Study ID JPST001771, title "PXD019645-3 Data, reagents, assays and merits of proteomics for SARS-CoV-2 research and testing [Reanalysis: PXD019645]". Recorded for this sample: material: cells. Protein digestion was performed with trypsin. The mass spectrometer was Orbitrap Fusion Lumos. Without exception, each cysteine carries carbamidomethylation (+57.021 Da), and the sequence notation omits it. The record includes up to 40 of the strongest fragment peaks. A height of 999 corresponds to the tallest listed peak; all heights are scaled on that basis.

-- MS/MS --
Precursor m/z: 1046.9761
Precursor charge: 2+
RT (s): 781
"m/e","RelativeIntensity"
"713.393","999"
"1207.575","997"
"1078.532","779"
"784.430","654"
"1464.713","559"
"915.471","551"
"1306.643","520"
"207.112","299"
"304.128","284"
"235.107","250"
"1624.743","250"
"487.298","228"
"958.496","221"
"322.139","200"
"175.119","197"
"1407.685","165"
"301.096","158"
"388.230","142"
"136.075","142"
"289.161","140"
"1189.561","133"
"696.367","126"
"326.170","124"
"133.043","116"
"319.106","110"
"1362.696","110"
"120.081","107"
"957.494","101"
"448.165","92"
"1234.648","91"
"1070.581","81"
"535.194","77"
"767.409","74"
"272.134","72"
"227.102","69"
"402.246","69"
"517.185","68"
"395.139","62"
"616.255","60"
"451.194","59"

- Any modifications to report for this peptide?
  No modification to report.

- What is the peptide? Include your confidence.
  1. AYSFCGTVEYMAPEVVNR [secure, 99%]

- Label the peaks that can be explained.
  Imm-F at 120.081 | Imm-C(cam) at 133.043 | Imm-Y at 136.075 | y1 at 175.119 | a2 at 207.112 | int(PE) at 227.102 | b2 at 235.107 | y2-NH3 at 272.134 | y2 at 289.161 | int(CGT-H2O) at 301.096 | b3-H2O at 304.128 | int(CGT) at 319.106 | b3 at 322.139 | int(PEV) at 326.170 | y3 at 388.230 | int(SFC) at 395.139 | b4-H2O at 451.194 | y4 at 487.298 | y6-NH3 at 696.367 | y6 at 713.393 | y7-NH3 at 767.409 | y7 at 784.430 | y8 at 915.471 | y9 at 1078.532 | y10-H2O at 1189.561 | y10 at 1207.575 | y11 at 1306.643 | y12 at 1407.685 | y13 at 1464.713 | y14 at 1624.743

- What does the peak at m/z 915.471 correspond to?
  Identity of m/z 915.471: y8 - the last 8 residues (MAPEVVNR), charge 1+.

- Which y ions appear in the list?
  y1, y2, y3, y4, y6, y7, y8, y9, y10, y11, y12, y13 and y14.

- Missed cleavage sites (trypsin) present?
  No.